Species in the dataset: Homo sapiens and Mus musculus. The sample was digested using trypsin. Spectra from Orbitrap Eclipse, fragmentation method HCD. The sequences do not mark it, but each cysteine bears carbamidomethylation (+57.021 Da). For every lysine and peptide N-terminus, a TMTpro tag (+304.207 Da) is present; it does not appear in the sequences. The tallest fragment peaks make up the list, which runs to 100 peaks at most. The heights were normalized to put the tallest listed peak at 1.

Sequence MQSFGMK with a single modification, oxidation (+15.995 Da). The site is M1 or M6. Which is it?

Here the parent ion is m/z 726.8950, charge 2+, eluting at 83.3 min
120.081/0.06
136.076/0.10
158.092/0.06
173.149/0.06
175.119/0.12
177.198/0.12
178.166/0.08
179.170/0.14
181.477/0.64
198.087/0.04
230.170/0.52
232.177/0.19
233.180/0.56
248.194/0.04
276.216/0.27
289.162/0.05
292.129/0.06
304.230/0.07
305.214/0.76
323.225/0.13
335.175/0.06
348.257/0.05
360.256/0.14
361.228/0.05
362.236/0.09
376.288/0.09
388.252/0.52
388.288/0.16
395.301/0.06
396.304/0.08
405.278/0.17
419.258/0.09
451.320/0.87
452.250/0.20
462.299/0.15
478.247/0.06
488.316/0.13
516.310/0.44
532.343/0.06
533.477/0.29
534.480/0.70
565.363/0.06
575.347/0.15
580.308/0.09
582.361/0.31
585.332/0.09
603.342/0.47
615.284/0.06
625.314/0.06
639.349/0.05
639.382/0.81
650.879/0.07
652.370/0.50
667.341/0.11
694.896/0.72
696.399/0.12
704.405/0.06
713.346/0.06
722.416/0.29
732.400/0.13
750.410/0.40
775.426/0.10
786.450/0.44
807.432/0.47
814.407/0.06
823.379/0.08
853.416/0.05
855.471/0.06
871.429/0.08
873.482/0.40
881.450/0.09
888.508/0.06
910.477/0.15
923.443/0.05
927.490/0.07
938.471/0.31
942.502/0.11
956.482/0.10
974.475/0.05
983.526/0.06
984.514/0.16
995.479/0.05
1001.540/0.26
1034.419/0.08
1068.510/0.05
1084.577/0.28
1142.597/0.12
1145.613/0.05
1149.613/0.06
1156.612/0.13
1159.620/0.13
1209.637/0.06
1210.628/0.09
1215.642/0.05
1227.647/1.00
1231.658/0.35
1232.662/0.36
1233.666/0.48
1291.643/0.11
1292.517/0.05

Checked against y3 at 639.382, y4 at 786.450 and y5 at 873.482: M1 fits, no fit for M6. The site is M1, that is, M[+15.9949]QSFGMK.

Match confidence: near certain, 99%
Ions assigned: y1 at 451.320 | y3 at 639.382 | tag ion at 305.214 | p-64^2 at 694.896 | b3-64 at 603.342 | b5-64 at 807.432 | y4 at 786.450 | b2-64 at 516.310 | y5 at 873.482 | b4-64 at 750.410 | b6-64 at 938.471 | y2 at 582.361 | y6 at 1001.540 | b1 at 452.250 | y6-17 at 984.514 | b3 at 667.341 | b2 at 580.308 | b5 at 871.429 | internal-SFG at 292.129 | y6-18 at 983.526 | immonium F at 120.081 | y5-18 at 855.471 | b4 at 814.407 | b5-18 at 853.416 | a3 at 639.349